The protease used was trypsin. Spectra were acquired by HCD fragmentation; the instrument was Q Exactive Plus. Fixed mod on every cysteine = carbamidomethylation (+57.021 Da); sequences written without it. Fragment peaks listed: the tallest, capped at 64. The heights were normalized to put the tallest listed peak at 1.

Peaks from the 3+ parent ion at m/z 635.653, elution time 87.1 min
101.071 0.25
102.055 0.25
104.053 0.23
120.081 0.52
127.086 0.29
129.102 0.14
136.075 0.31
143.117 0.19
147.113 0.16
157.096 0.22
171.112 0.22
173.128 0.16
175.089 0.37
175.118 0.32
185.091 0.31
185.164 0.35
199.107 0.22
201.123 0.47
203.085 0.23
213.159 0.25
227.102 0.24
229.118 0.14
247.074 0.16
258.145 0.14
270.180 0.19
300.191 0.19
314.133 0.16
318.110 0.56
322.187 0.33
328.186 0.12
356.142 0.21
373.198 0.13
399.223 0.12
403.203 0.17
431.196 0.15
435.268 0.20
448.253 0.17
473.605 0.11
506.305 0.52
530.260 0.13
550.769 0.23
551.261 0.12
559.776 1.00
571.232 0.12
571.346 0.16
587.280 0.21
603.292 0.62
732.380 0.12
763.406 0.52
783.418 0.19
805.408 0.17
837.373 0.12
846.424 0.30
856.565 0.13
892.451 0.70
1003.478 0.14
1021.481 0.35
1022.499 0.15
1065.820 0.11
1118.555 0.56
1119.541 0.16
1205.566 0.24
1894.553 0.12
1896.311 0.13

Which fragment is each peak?
y1 +R	175.118
y2 +F	322.187
y3 +I	435.268
y4 +A	506.305
y6 +QE	763.406
y7 +E	892.451
y8 +E	1021.481
y9 +P	1118.555
y9 2+	559.776
y10 +S	1205.566
y10 2+	603.292
b2 +AM	203.085
b3 +D	318.110
b4 +I	431.196
b5 +V	530.260
b6 +G	587.280
y6-H2O 2+	373.198
y8-H2O	1003.478
y9-H2O 2+	550.769
y9-NH3 2+	551.261
a2	175.089
a4	403.203
internal-VG-CO	129.102
internal-GI-CO	143.117
internal-VG	157.096
internal-GI	171.112
internal-IS-CO	173.128
internal-SP	185.091
internal-IV-CO	185.164
internal-PE-CO	199.107
internal-IS	201.123
internal-IV	213.159
internal-PE	227.102
internal-DI	229.118
internal-MD	247.074
internal-GIS	258.145
internal-IVG	270.180
internal-SPE	314.133
internal-DIV	328.186
internal-PEE	356.142
Imm-Q	101.071
Imm-E	102.055
Imm-M	104.053
Imm-F	120.081

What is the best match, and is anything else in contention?
1. AMDIVGISPEEQEAIFR (very high, 99%)

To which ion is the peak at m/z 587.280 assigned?
The ion observed at m/z 587.280 is b6. It represents the first 6 residues (AMDIVG), charge 1+.

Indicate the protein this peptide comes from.
Uncharacterized protein (AXG93_4225s1010, A0A176WRP2), residues 395 to 411.

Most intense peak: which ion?
The annotation at m/z 559.776 is y9 2+, which stands for the last 9 residues (PEEQEAIFR), charge 2+.

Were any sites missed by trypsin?
Zero missed sites.